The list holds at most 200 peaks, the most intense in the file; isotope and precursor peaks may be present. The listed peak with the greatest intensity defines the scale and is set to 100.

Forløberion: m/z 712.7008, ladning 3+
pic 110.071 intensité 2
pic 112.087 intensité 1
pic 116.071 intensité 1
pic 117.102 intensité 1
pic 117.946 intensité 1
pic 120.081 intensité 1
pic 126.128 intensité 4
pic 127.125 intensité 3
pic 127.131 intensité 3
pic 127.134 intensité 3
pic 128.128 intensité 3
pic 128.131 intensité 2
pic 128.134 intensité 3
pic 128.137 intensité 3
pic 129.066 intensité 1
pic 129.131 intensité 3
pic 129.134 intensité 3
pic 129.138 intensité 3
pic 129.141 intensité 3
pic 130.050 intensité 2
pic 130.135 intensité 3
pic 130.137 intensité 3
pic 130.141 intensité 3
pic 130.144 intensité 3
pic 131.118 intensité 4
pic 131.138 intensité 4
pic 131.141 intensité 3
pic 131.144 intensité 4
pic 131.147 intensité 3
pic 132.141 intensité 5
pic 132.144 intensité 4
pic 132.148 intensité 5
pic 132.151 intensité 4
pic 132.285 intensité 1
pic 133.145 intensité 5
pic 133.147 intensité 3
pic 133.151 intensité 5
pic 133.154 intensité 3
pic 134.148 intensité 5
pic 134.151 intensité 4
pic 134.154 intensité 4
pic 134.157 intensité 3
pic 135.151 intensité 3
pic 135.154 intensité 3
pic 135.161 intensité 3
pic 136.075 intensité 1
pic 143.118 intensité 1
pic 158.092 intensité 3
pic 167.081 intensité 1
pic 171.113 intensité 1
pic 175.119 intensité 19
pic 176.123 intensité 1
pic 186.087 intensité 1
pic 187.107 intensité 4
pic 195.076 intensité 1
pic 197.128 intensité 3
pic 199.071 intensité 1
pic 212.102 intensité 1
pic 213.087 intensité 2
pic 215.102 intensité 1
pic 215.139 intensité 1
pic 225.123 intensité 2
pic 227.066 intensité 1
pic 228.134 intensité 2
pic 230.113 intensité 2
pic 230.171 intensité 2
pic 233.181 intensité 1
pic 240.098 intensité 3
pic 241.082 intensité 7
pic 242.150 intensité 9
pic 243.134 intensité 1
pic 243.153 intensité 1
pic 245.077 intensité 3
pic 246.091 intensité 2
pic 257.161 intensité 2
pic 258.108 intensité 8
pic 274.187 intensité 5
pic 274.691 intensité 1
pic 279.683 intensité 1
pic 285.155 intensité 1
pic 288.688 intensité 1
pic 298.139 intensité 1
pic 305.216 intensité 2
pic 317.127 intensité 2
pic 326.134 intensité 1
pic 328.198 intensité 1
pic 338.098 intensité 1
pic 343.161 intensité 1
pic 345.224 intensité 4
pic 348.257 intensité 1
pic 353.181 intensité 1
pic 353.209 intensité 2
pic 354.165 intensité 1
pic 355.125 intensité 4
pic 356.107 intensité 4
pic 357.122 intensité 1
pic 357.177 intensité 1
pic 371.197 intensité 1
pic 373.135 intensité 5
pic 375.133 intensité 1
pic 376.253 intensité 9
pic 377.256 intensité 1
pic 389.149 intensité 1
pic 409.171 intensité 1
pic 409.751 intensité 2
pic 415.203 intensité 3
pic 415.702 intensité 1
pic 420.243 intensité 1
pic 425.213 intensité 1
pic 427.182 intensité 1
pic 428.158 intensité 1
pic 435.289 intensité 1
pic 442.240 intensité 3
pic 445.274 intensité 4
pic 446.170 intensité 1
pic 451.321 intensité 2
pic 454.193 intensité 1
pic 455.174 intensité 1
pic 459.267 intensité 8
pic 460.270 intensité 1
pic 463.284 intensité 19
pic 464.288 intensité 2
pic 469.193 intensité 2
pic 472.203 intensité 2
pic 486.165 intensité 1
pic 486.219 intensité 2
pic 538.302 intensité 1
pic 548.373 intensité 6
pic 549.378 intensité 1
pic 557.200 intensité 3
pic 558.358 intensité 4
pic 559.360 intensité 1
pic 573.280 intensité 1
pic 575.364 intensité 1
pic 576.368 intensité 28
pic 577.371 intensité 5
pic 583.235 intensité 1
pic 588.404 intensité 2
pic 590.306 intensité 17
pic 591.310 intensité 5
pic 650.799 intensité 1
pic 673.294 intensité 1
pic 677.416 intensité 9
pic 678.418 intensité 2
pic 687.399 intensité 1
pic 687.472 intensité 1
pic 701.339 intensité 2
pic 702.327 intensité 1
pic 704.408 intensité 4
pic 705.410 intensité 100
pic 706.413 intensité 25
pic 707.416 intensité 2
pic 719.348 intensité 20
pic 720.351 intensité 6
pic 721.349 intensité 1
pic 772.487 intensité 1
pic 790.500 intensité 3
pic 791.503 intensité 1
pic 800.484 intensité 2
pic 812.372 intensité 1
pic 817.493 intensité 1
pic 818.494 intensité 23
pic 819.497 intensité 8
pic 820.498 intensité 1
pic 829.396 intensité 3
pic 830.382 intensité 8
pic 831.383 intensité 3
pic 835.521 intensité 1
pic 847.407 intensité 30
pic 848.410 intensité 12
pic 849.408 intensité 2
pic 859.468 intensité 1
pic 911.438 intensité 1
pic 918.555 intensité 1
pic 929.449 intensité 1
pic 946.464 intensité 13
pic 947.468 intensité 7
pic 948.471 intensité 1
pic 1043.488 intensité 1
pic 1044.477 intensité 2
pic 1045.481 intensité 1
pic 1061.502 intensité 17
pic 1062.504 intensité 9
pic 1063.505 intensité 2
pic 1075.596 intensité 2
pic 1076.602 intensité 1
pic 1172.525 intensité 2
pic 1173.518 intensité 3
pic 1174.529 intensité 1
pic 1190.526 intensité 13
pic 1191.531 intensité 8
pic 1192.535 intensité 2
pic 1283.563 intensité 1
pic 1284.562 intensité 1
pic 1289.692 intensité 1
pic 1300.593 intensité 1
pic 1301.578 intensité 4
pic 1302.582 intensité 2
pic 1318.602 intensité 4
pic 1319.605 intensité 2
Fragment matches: 112.087 (imm. R-NH3), 126.128 (reporter ion), 127.125 (reporter ion), 127.131 (reporter ion), 127.134 (reporter ion), 128.128 (reporter ion), 128.131 (reporter ion), 128.134 (reporter ion), 128.137 (reporter ion), 129.131 (reporter ion), 129.134 (reporter ion), 129.138 (reporter ion), 129.141 (reporter ion), 130.135 (reporter ion), 130.137 (reporter ion), 130.141 (reporter ion), 130.144 (reporter ion), 131.138 (reporter ion), 131.141 (reporter ion), 131.144 (reporter ion), 131.147 (reporter ion), 132.141 (reporter ion), 132.144 (reporter ion), 132.148 (reporter ion), 132.151 (reporter ion), 133.145 (reporter ion), 133.147 (reporter ion), 133.151 (reporter ion), 133.154 (reporter ion), 134.148 (reporter ion), 134.151 (reporter ion), 134.154 (reporter ion), 134.157 (reporter ion), 135.151 (reporter ion), 135.154 (reporter ion), 135.161 (reporter ion), 143.118 (internal AV-CO), 158.092 (y1-NH3), 171.113 (internal AV), 175.119 (y1), 176.123 (y1 isotope), 186.087 (internal NA), 187.107 (internal DV-CO), 215.102 (internal DV), 215.139 (internal LE-CO), 225.123 (internal LE-H2O), 227.066 (internal ED-H2O), 228.134 (internal VQ), 230.113 (internal QE-CO), 240.098 (internal QE-H2O), 242.150 (internal LQ), 243.134 (internal LE), 243.153 (internal LQ isotope), 245.077 (internal ED), 246.091 (internal MN), 257.161 (y2-NH3), 258.108 (internal QE), 274.187 (y2), 285.155 (internal NAV), 305.216 (intact tag), 317.127 (internal MNA), 328.198 (y3-NH3), 343.161 (internal DVQ), 345.224 (y3), 348.257 (a1), 355.125 (internal QED-H2O), 357.122 (internal EMN-H2O), 357.177 (internal VQE), 373.135 (internal QED), 375.133 (internal EMN), 376.253 (b1), 377.256 (b1 isotope), 389.149 (internal QEM), 415.203 (y7-H2O²⁺), 415.702 (y7-H2O²⁺ isotope), 435.289 (a2), 442.240 (y4-NH3), 445.274 (b2-H2O), 446.170 (internal EMNA), 459.267 (y4), 460.270 (y4 isotope), 463.284 (b2), 464.288 (b2 isotope), 472.203 (internal QEDV), 486.219 (internal LQED), 548.373 (a3), 549.378 (a3 isotope), 558.358 (b3-H2O), 559.360 (b3-H2O isotope), 573.280 (y5-NH3), 576.368 (b3), 577.371 (b3 isotope), 590.306 (y5), 591.310 (y5 isotope), 650.799 (y11-H2O²⁺), 677.416 (a4), 678.418 (a4 isotope), 687.399 (b4-H2O), 701.339 (y6-H2O), 702.327 (y6-NH3), 705.410 (b4), 706.413 (b4 isotope), 707.416 (b4 2nd isotope), 719.348 (y6), 720.351 (y6 isotope), 721.349 (y6 2nd isotope), 790.500 (a5), 791.503 (a5 isotope), 800.484 (b5-H2O), 818.494 (b5), 819.497 (b5 isotope), 820.498 (b5 2nd isotope), 829.396 (y7-H2O), 830.382 (y7-NH3), 831.383 (y7-NH3 isotope), 847.407 (y7), 848.410 (y7 isotope), 849.408 (y7 2nd isotope), 929.449 (y8-NH3), 1043.488 (y9-H2O), 1044.477 (y9-NH3), 1045.481 (y9-NH3 isotope), 1061.502 (y9), 1062.504 (y9 isotope), 1063.505 (y9 2nd isotope), 1075.596 (b7), 1076.602 (b7 isotope), 1172.525 (y10-H2O), 1173.518 (y10-NH3), 1174.529 (y10-NH3 isotope), 1289.692 (b9), 1300.593 (y11-H2O), 1301.578 (y11-NH3), 1302.582 (y11-NH3 isotope), 1318.602 (y11), 1319.605 (y11 isotope)
Putative peptide: [TMTpro]-ASLELQEDVQEMNAVR
Match confidence: 99%
PTMs: a TMTpro tag on the N-terminus | Chemical formula: C83[13C]7H151N23[15N]2O32S | Explained intensity: 84% | Bond coverage: 13 of 15 | Source protein: 5-aminolevulinate synthase, non-specific, mitochondrial (ALAS1, P13196) | Location: 126-141 | Taxon: Homo sapiens | Observed mass: 2135.081 Da | Residues the ladder does not order: Q6-E7, D8-V9

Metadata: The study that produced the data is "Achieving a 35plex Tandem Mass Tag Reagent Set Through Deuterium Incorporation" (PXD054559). The sample was taken from Homo sapiens. The sample: material: cells. Protease: trypsin. Ion dissociation was performed by HCD.